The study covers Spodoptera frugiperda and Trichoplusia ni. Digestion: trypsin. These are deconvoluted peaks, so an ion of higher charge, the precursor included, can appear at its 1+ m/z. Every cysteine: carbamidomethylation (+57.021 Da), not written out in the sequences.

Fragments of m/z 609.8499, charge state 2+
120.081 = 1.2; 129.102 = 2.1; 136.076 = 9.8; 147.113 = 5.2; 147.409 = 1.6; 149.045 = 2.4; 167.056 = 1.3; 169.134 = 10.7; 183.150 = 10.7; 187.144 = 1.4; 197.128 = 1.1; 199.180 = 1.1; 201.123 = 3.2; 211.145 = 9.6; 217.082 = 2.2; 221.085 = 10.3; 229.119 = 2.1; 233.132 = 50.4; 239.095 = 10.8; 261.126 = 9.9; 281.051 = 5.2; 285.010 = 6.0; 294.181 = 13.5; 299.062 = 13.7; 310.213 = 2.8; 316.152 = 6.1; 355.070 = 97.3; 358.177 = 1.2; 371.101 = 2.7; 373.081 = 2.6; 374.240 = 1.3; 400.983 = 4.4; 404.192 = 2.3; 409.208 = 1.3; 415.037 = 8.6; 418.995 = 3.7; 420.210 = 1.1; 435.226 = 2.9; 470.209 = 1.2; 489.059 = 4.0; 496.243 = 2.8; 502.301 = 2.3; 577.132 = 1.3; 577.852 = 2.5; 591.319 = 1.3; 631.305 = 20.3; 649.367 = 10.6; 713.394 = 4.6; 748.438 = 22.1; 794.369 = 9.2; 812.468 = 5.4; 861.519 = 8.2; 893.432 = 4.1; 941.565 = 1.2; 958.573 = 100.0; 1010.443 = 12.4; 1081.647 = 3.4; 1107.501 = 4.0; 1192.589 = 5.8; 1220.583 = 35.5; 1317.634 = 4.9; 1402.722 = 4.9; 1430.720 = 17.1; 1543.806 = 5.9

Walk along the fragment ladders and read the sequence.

The uncharged mass of the precursor at m/z 609.8499 (2+) is 1217.685 Da.

y ladder (C-terminus first), start = water + proton (19.018):
y1 147.113: +128.095 = K
y3 374.240: +227.127 = a gap that fits A + R, or L/I + N, or Q + V (order open)
y4 502.301: +128.061 = Q
y5 649.367: +147.066 = F
y6 748.438: +99.071 = V
y7 861.519: +113.081 = L/I
y8 958.573: +97.054 = P
The last y ion falls 260.12 short of MH+, which corresponds to a gap that fits L/I + M(+15.99), or P + Y (order open)

b ladder from the N-terminus, baseline proton = 1.007:
b2 261.126: +260.119 = a gap that fits L/I + M(+15.99), or P + Y (order open)
b3 358.177: +97.051 = P

From these steps alone: [260.119 Da]PLVFQ[227.127 Da]K. Mass does not tell L from I, so L stands for either.

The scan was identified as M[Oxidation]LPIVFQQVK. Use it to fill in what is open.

The gap of 260.119 is M[Oxidation]L, calculated 260.119.
The gap of 227.127 is QV, calculated 227.127.
Total: 1217.684 Da calculated, 1217.685 Da from the precursor.

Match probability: 99%
Peak assignments:
mz,ion
147.113,y1
374.240,y3
502.301,y4
649.367,y5
748.438,y6
861.519,y7
958.573,y8
261.126,b2
358.177,b3
129.102,y1-H2O
197.128,b2-CH4SO
294.181,b3-CH4SO
233.132,a2
577.852,p-CH4SO++
310.213,internal PIV
404.192,internal FQQ
713.394,internal PIVFQQ
120.081,imm. F